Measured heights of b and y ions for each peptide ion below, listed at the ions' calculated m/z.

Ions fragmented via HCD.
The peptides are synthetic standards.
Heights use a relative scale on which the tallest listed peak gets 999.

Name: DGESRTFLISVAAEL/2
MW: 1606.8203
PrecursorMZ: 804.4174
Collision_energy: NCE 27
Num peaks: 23
132.102 74 y1
261.145 276 y2
332.182 170 y3
403.219 213 y4
453.719 74 b8++
502.287 74 y5
510.261 234 b9++
553.777 330 b10++
589.319 181 y6
603.312 191 b11++
638.830 914 b12++
646.279 32 b6
674.349 202 b13++
702.403 42 y7
738.870 85 b14++
793.348 106 b7
906.432 276 b8
1019.516 999 b9
1106.548 383 b10
1205.616 595 b11
1276.653 510 b12
1347.690 584 b13
1476.733 42 b14

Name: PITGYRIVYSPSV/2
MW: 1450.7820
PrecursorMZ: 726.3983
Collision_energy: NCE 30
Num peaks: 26
118.086 30 y1
205.118 120 y2
211.144 280 b2
302.171 999 y3
312.192 80 b3
344.692 10 b6++
369.213 20 b4
389.203 220 y4
401.235 20 b7++
450.769 60 b8++
532.300 60 b9++
552.266 20 y5
575.816 100 b10++
624.343 40 b11++
667.859 70 b12++
688.378 50 b6
801.462 60 b7
900.530 200 b8
920.520 30 y8
1063.594 310 b9
1083.583 30 y9
1140.605 110 y10
1150.625 709 b10
1241.652 579 y11
1334.710 20 b12
1354.737 70 y12

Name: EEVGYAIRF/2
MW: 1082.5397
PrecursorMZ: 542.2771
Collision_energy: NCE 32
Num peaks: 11
166.086 120 y1
259.092 370 b2
322.187 110 y2
335.190 20 y5++
358.161 10 b3
435.271 150 y3
506.309 559 y4
669.372 240 y5
726.393 999 y6
825.462 440 y7
954.504 20 y8

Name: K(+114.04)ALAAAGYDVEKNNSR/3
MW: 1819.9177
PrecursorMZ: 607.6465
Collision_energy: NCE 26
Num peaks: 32
175.119 10 y1
309.670 40 y5++
314.182 200 b2
374.191 30 y6++
423.725 80 y7++
427.266 210 b3
481.239 40 y8++
488.248 30 b9++
490.237 60 y4
498.303 90 b4
537.783 20 b10++
562.770 20 y9++
569.341 40 b5
591.281 100 y10++
602.304 70 b11++
618.332 90 y5
626.799 150 y11++
640.378 40 b6
662.318 320 y12++
697.399 50 b7
697.837 639 y13++
747.374 90 y6
754.379 999 y14++
789.897 260 y15++
846.443 40 y7
860.462 20 b8
961.470 80 y8
975.489 60 b9
1074.558 20 b10
1124.533 30 y9
1181.555 30 y10
1203.600 30 b11

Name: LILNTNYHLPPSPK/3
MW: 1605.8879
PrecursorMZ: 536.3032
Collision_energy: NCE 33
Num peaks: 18
147.113 120 y1
227.175 300 b2
244.166 330 y2
331.198 50 y3
428.250 70 y4
469.758 20 y8++
525.303 999 y5
526.780 50 y9++
577.304 140 y10++
634.325 180 y11++
638.387 130 y6
690.867 420 y12++
747.409 70 y13++
775.446 150 y7
938.509 80 y8
969.515 40 b8
1052.552 60 y9
1153.600 70 y10

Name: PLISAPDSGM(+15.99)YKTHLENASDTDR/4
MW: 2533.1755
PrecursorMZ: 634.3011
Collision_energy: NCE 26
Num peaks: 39
175.119 86 y1
211.144 758 b2
324.228 207 b3
391.194 86 y3
411.260 52 b4
482.297 86 b5
505.582 34 b14+++
506.221 52 y4
510.733 34 y9++
543.276 34 b15+++
579.263 17 y10++
585.265 17 y15+++
586.291 121 b16+++
593.253 207 y5
614.276 241 y16+++
624.305 69 b17+++
629.787 103 y11++
647.984 52 b18+++
664.290 138 y6
684.969 999 y18+++
693.834 34 y12++
694.377 52 b7
708.648 327 y19+++
737.659 603 y20+++
757.869 52 b14++
775.366 861 y13++
778.333 224 y7
813.048 121 y22+++
814.411 17 b15++
838.430 17 b9
848.883 17 y14++
877.394 52 y15++
907.375 121 y8
920.910 86 y16++
978.424 52 y17++
1020.459 34 y9
1026.950 276 y18++
1062.469 34 y19++
1105.985 86 y20++

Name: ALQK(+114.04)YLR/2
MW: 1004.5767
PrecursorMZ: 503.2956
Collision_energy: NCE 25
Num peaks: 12
175.119 240 y1
185.128 320 b2
288.203 170 y2
313.187 110 b3
411.235 689 y5++
451.266 280 y3
467.777 310 y6++
555.325 90 b4
693.404 619 y4
718.388 90 b5
821.463 999 y5
831.472 130 b6

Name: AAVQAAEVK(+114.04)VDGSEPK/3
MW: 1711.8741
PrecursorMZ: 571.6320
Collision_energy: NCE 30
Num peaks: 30
143.081 509 b2
147.113 60 y1
242.150 240 b3
244.166 829 y2
366.182 20 y7++
370.208 160 b4
373.208 40 y3
441.246 110 b5
460.240 50 y4
487.251 310 y8++
512.283 60 b6
517.262 500 y5
536.785 400 y9++
601.307 100 y10++
632.289 969 y6
636.825 260 y11++
641.325 130 b7
670.844 120 b13++
672.344 500 y12++
731.357 999 y7
736.373 300 y13++
740.394 90 b8
785.907 210 y14++
821.426 60 y15++
973.495 559 y8
982.532 30 b9
1072.563 240 y9
1201.606 150 y10
1272.643 110 y11
1343.680 100 y12

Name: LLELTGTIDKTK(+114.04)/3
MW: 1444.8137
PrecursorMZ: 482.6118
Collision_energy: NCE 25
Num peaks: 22
131.081 30 y1++
227.175 799 b2
261.156 170 y1
356.218 310 b3
359.708 120 y5++
362.203 140 y2
410.232 120 y6++
438.743 60 y7++
469.302 40 b4
489.267 260 y8++
490.298 150 y3
545.809 210 y9++
570.350 30 b5
605.325 999 y4
610.330 579 y10++
627.371 50 b6
666.872 370 y11++
718.409 490 y5
728.419 110 b7
819.457 170 y6
876.479 380 y7
977.526 340 y8

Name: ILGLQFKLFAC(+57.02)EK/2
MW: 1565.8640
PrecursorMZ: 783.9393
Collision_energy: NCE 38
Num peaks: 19
147.113 240 y1
227.175 609 b2
284.197 999 b3
397.281 90 b4
436.186 480 y3
507.223 470 y4
585.802 30 y9++
646.365 20 b11++
654.292 519 y5
670.855 80 y11++
672.408 20 b6
727.397 90 y12++
767.376 569 y6
800.503 30 b7
895.471 330 y7
913.587 20 b8
1042.539 380 y8
1170.598 90 y9
1340.703 130 y11

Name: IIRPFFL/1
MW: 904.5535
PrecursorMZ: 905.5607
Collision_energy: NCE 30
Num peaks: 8
227.175 70 b2
279.170 90 y2
383.277 999 b3
523.292 440 y4
627.398 70 b5
679.393 80 y5
774.466 90 b6
792.477 729 y6

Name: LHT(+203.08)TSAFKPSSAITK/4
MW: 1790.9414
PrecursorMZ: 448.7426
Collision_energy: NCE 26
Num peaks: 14
147.113 120 y1
248.160 130 y2
251.150 619 b2
352.203 490 y7++
416.250 60 y8++
489.785 10 y9++
525.303 130 y10++
568.819 100 y11++
606.346 90 y6
619.343 160 y12++
703.398 999 y7
831.493 50 y8
978.562 20 y9
1136.631 10 y11

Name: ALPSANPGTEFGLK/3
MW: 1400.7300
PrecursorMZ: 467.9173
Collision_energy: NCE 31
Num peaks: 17
147.113 866 y1
159.113 67 y3++
185.128 999 b2
260.197 133 y2
317.218 333 y3
424.729 366 y8++
440.250 67 b5
464.287 833 y4
593.329 166 y5
609.312 200 y12++
694.377 200 y6
751.398 200 y7
848.451 599 y8
962.494 67 y9
1033.531 100 y10
1085.526 67 b11
1120.563 100 y11

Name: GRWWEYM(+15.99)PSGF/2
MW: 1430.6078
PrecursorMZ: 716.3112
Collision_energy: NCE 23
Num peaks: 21
166.086 60 y1
214.130 30 b2
223.108 90 y2
310.140 30 y3
400.209 20 b3
407.193 999 y4
439.701 10 b6++
513.219 140 b7++
554.228 120 y5
561.745 30 b8++
586.288 100 b4
605.261 170 b9++
633.772 120 b10++
715.331 130 b5
717.291 50 y6
846.334 20 y7
878.394 180 b6
1025.430 899 b7
1209.515 60 b9
1218.492 10 y9
1266.536 40 b10